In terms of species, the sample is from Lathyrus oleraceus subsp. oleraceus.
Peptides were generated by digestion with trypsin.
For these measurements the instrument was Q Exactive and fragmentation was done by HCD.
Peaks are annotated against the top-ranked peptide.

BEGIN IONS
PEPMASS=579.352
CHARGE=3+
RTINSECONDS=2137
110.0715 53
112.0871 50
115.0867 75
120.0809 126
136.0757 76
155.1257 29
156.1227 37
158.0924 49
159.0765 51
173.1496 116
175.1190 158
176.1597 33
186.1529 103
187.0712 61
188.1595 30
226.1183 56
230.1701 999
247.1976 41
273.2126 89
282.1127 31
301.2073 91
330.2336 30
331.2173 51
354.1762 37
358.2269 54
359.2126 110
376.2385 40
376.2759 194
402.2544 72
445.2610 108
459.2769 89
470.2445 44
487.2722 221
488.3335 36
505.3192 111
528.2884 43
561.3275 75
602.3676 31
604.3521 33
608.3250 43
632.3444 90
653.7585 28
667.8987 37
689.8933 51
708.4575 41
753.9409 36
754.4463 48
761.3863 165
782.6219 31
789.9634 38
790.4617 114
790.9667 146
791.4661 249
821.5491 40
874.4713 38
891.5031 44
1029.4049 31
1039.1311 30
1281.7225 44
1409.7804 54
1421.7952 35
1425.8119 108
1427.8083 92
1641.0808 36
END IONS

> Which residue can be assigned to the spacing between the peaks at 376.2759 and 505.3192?
Gap: 129.0433 | Match: glutamate (E) | Residue mass: 129.0426

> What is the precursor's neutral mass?
Taking the proton mass 1.00728 off the m/z and then multiplying by 3 gives 1735.034 Da.

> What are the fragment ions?
376.2759 y1 | 505.3192 y2 | 488.3335 y4^2 | 667.8987 y7^2 | 301.2073 b1 | 402.2544 b2 | 632.3444 b4 | 761.3863 b5 | 874.4713 b6 | 273.2126 a1 | 604.3521 a4 | 230.1701 tag ion

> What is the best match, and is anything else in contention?
(tmt)-ATTEELK(tmt)EK(tmt)
ID confidence: high, 99%

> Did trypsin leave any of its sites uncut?
Cleavage did not occur after K7; the total is 1.